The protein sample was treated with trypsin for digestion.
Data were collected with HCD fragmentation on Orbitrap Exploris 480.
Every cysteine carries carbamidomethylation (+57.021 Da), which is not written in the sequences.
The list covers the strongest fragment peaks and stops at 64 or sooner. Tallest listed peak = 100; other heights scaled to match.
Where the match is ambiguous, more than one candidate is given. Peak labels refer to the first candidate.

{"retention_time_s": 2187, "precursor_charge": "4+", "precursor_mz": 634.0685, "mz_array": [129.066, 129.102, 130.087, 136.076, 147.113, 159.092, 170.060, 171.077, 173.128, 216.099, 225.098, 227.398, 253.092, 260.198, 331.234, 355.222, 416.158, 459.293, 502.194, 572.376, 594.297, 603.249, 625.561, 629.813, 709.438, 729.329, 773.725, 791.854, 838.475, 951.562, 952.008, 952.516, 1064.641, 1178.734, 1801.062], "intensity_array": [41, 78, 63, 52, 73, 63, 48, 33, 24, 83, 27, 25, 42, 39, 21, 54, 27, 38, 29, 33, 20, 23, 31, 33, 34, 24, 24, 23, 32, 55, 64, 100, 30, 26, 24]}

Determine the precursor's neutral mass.
2532.245 Da [(m/z − 1.00728) × 4].

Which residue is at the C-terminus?
Residue: lysine (K).

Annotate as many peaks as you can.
{"y1": 147.113, "y2": 260.198, "y3": 331.234, "y4": 459.293, "y5": 572.376, "y6": 709.438, "y6^2": 355.222, "y7": 838.475, "y8": 951.562, "y9": 1064.641, "y17^2": 952.008, "b2": 216.099, "b14^2": 791.854, "y1-H2O": 129.102, "y1-NH3": 130.087, "precursor-NH3^4": 629.813, "int. HS": 225.098, "int. DH": 253.092, "int. YDH": 416.158, "int. PSAMD": 502.194, "imm Y": 136.076, "y17^2 isotope": 952.516}

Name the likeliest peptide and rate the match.
* TNYDHPSAMDHSLLLEHLQALK: 0.99